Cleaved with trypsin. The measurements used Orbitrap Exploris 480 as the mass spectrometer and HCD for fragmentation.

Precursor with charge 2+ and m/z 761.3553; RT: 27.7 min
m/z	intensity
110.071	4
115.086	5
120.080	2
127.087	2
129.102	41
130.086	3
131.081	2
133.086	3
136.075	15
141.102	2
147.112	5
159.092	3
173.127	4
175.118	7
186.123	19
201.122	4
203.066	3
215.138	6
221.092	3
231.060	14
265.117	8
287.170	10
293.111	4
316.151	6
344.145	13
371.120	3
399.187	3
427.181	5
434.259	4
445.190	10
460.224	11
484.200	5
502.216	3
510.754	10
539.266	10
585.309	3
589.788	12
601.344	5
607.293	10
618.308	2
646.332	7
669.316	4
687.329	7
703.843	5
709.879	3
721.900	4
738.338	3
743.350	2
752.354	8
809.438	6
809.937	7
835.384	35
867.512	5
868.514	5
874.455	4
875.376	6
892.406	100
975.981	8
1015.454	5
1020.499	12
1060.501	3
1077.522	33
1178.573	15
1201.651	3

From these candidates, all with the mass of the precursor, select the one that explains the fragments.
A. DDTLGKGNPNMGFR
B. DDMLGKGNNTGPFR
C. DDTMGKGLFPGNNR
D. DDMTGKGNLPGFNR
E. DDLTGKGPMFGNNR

DDLTGKGPMFGNNR (E). Matched b and y ion counts: 13 for A, 4 for B, 6 for C, 5 for D and 19 for E.

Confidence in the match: almost certain
Identified fragments: F immonium at 120.08 | y1 at 175.12 | int GK at 186.12 | a2 at 203.07 | int LT at 215.14 | b2 at 231.06 | int TGK at 287.17 | a3 at 316.15 | b3 at 344.15 | b4-H2O at 427.18 | b4 at 445.19 | y4 at 460.22 | b5-H2O at 484.20 | b5 at 502.22 | y9++ at 510.75 | y10++ at 539.27 | y11++ at 589.79 | y5 at 607.29 | y12++ at 646.33 | b7-H2O at 669.32 | b7 at 687.33 | y13++ at 703.84 | y6 at 738.34 | parent-H2O++ at 752.35 | y7 at 835.38 | y8-NH3 at 875.38 | y8 at 892.41 | y9 at 1020.50 | y10-NH3 at 1060.50 | y10 at 1077.52 | y11 at 1178.57